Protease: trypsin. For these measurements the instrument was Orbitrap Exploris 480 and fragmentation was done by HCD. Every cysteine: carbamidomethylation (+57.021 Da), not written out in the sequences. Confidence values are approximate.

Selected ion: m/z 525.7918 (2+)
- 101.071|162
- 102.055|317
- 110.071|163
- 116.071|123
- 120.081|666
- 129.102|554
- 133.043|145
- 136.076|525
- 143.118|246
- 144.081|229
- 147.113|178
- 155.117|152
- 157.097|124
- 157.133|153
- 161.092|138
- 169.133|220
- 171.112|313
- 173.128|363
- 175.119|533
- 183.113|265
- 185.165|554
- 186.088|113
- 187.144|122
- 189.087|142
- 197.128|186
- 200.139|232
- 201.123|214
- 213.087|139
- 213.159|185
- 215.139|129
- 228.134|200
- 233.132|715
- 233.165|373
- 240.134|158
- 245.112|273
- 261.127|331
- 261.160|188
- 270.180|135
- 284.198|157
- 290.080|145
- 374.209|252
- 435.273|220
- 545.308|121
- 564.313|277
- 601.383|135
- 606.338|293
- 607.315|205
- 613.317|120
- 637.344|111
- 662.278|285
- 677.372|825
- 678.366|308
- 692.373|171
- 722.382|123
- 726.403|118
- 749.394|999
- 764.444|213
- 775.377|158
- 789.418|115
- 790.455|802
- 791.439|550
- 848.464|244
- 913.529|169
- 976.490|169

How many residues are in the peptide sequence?
The peptide has 9 residues.

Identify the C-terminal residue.
It is arginine (R).

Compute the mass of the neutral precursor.
M = (m/z − 1.00728) × 2 = 1049.569 Da.

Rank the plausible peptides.
M(+15.99)LLAGNLFR
Assignment confidence: 95%

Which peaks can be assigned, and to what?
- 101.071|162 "n/a"
- 102.055|317 "n/a"
- 110.071|163 "n/a"
- 116.071|123 "n/a"
- 120.081|666 "Imm-F"
- 129.102|554 "n/a"
- 133.043|145 "n/a"
- 136.076|525 "n/a"
- 143.118|246 "n/a"
- 144.081|229 "n/a"
- 147.113|178 "n/a"
- 155.117|152 "n/a"
- 157.097|124 "n/a"
- 157.133|153 "n/a"
- 161.092|138 "n/a"
- 169.133|220 "n/a"
- 171.112|313 "n/a"
- 173.128|363 "n/a"
- 175.119|533 "y1"
- 183.113|265 "n/a"
- 185.165|554 "n/a"
- 186.088|113 "n/a"
- 187.144|122 "n/a"
- 189.087|142 "n/a"
- 197.128|186 "b2-CH4SO"
- 200.139|232 "n/a"
- 201.123|214 "n/a"
- 213.087|139 "n/a"
- 213.159|185 "n/a"
- 215.139|129 "n/a"
- 228.134|200 "n/a"
- 233.132|715 "a2"
- 233.165|373 "n/a"
- 240.134|158 "n/a"
- 245.112|273 "n/a"
- 261.127|331 "b2"
- 261.160|188 "n/a"
- 270.180|135 "n/a"
- 284.198|157 "n/a"
- 290.080|145 "n/a"
- 374.209|252 "b3"
- 435.273|220 "y3"
- 545.308|121 "n/a"
- 564.313|277 "n/a"
- 601.383|135 "n/a"
- 606.338|293 "y5"
- 607.315|205 "n/a"
- 613.317|120 "n/a"
- 637.344|111 "n/a"
- 662.278|285 "n/a"
- 677.372|825 "y6"
- 678.366|308 "n/a"
- 692.373|171 "n/a"
- 722.382|123 "n/a"
- 726.403|118 "n/a"
- 749.394|999 "n/a"
- 764.444|213 "n/a"
- 775.377|158 "n/a"
- 789.418|115 "n/a"
- 790.455|802 "y7"
- 791.439|550 "n/a"
- 848.464|244 "n/a"
- 913.529|169 "n/a"
- 976.490|169 "n/a"
Probably mixed in: VAIVGASGAVGQEFLR (3+), giving b2 171.112, b3 284.198, y4 564.313, y5 692.373, y6 749.394, y7 848.464